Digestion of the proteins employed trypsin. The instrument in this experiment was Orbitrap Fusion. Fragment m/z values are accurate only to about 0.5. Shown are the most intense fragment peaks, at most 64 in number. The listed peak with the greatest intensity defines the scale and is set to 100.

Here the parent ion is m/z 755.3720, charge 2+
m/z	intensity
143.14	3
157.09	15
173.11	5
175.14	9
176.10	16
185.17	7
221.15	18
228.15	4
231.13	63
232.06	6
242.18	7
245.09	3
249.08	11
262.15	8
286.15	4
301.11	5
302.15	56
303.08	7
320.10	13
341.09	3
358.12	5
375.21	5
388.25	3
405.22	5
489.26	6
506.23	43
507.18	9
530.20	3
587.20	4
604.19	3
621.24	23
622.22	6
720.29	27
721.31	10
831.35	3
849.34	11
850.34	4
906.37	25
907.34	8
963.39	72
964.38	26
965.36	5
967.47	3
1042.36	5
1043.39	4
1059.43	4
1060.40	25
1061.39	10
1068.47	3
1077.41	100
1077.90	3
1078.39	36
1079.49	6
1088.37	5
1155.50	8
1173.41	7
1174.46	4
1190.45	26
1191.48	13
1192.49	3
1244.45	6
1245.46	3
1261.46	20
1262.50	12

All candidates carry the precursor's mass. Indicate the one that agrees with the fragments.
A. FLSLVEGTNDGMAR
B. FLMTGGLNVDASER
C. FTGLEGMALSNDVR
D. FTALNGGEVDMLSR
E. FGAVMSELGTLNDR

D, which is FTALNGGEVDMLSR.

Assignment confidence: high, 99%
Fragment assignments: y_1-18 (157.09), y_1 (175.14), a_2 (221.15), b_2-18 (231.13), y_2-17 (245.09), b_2 (249.08), y_2 (262.15), b_3-18 (302.15), b_3 (320.10), y_3-17 (358.12), y_3 (375.21), a_4 (405.22), y_4-17 (489.26), y_4 (506.23), y_4 isotope (507.18), b_5-17 (530.20), b_6-17 (587.20), y_5 (621.24), y_5 isotope (622.22), y_6 (720.29), y_6 isotope (721.31), y_7-18 (831.35), y_7 (849.34), y_7 isotope (850.34), y_8 (906.37), y_8 isotope (907.34), y_9 (963.39), y_9 isotope (964.38), y_10-18 (1059.43), y_10-17 (1060.40), y_10-17 isotope (1061.39), y_10 (1077.41), y_11-17 (1173.41), y_11-17 isotope (1174.46), y_11 (1190.45), y_11 isotope (1191.48), y_12-17 (1244.45), y_12-17 isotope (1245.46), y_12 (1261.46), y_12 isotope (1262.50)